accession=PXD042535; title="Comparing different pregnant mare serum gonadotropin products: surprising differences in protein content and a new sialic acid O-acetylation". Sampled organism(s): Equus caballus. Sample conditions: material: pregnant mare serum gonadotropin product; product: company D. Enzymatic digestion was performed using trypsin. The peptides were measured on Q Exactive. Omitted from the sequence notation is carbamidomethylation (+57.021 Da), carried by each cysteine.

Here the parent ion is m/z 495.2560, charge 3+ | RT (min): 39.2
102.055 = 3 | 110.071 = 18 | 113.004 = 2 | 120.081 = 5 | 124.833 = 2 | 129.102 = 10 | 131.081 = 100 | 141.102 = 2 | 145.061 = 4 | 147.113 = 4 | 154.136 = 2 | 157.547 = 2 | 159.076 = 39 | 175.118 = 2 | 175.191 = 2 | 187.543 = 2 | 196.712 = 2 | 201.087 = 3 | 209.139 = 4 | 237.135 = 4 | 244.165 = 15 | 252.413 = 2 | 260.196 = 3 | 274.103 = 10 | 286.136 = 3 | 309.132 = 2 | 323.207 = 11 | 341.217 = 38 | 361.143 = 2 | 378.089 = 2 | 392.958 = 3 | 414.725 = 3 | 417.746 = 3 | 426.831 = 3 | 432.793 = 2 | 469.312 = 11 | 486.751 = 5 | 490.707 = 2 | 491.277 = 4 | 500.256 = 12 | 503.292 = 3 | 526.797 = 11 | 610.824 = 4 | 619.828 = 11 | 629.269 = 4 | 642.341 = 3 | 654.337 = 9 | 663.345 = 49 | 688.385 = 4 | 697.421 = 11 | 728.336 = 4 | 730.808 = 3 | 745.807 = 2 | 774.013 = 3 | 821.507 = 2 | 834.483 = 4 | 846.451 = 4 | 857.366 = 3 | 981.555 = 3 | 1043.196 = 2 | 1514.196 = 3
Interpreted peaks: y1 +K at 147.113 | y2 +P at 244.165 | y3 +P at 341.217 | y4 +K at 469.312 | y6 +VE at 697.421 | y7 +H at 834.483 | y7++ at 417.746 | y8 +F at 981.555 | y8++ at 491.277 | y9++ +A at 526.797 | y11++ +GE at 619.828 | y12++ +S at 663.345 | b2 +SA at 159.076 | y1-H2O at 129.102 | y3-H2O at 323.207 | y11-H2O++ at 610.824 | y12-H2O++ at 654.337 | a2 at 131.081 | int(SG) at 145.061 | int(EA) at 201.087 | int(HV-CO) at 209.139 | int(HV) at 237.135 | int(SGE) at 274.103 | immonium E at 102.055 | immonium H at 110.071 | immonium F at 120.081
Likeliest peptide: SASGEAFHVEKPPK [99%]
Mods: none
Molecular formula: C66H102N18O21
Theoretical neutral mass: 1482.7467 Da
Bond coverage: 10 of 13
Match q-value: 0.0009
Source protein: Alpha-2-HS-glycoprotein (AHSG, A0A5F5Q0V8)
Taxon: Equus caballus
Residues whose order the peaks leave open: S1-A2, G4-E5, V9-E10